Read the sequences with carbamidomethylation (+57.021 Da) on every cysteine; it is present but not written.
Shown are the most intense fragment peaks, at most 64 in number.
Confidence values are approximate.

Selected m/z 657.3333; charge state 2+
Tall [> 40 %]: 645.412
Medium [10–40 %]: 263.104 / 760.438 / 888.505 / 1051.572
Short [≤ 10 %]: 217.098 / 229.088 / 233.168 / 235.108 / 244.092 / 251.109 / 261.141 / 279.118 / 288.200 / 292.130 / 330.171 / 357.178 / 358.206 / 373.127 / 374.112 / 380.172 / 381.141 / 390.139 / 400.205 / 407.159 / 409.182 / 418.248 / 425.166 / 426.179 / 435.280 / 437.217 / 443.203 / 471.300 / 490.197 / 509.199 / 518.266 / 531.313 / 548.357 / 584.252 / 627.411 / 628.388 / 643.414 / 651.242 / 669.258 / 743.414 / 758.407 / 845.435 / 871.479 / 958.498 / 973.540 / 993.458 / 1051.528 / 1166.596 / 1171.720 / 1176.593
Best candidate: FDYQDPIFLR
Certainty: confident, 99%
Mods: none; Molecular formula: C63H88N14O17; Error: +5.2 ppm; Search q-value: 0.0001; Measured neutral mass: 1312.652 Da; Order not shown by the fragments: L9-R10
Peak identities: 235.108 a2, 263.104 b2, 288.200 y2, 292.130 YQ internal, 407.159 DYQ internal, 418.248 y3-NH3, 435.280 y3, 471.300 PIFL internal, 548.357 y4, 628.388 y5-NH3, 645.412 y5, 651.242 b5-H2O, 669.258 b5, 743.414 y6-NH3, 760.438 y6, 871.479 y7-NH3, 888.505 y7, 1051.572 y8, 1166.596 y9

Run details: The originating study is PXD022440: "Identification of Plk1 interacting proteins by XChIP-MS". Species of origin: Xenopus laevis. The digesting enzyme was trypsin. The mass spectrometer used for acquisition was TripleTOF 4600.